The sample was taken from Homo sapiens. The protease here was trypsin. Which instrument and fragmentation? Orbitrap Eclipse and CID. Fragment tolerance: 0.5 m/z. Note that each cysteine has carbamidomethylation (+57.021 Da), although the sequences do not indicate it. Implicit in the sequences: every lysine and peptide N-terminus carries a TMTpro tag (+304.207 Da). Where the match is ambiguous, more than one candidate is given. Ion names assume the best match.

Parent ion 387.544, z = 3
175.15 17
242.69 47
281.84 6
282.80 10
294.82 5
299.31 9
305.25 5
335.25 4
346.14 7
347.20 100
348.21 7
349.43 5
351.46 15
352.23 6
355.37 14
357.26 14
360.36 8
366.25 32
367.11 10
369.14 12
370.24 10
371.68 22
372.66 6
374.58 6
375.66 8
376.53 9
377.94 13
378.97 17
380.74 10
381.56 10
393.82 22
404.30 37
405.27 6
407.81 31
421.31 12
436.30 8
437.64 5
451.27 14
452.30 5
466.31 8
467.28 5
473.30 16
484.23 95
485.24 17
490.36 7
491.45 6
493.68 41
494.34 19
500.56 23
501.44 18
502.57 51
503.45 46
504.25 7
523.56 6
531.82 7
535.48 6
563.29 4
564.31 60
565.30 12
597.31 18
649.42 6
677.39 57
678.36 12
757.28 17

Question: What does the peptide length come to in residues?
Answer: 7 residues.

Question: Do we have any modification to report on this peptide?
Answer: Nope.

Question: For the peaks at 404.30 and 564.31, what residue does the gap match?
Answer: The gap comes to 160.01. The residue that fits is cysteine (C) with carbamidomethylation, residue mass 160.03.

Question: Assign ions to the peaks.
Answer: {"y1 +R": 175.15, "y3 +GD": 347.20, "y4 +H": 484.23, "y4²⁺": 242.69, "y5 +L": 597.31, "y5²⁺": 299.31, "y6 +C": 757.28, "b1 +V": 404.30, "b2 +C": 564.31, "b3 +L": 677.39, "b4²⁺ +H": 407.81, "b5²⁺ +G": 436.30, "b6²⁺ +D": 493.68, "a3": 649.42, "b1 iso1": 405.27, "y4 iso1": 485.24, "b2 iso1": 565.30, "b3 iso1": 678.36}

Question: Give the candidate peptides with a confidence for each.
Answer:
  VCLHGDR (prob. 99%)

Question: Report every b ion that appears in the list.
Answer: b1, b2, b3, b4, b5 and b6.

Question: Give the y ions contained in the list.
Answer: y1, y3, y4, y5 and y6.

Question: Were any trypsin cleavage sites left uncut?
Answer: Missed sites: 0.

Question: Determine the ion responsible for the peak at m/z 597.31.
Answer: At m/z 597.31 the ion is y5, which denotes the last 5 residues (LHGDR), charge 1+.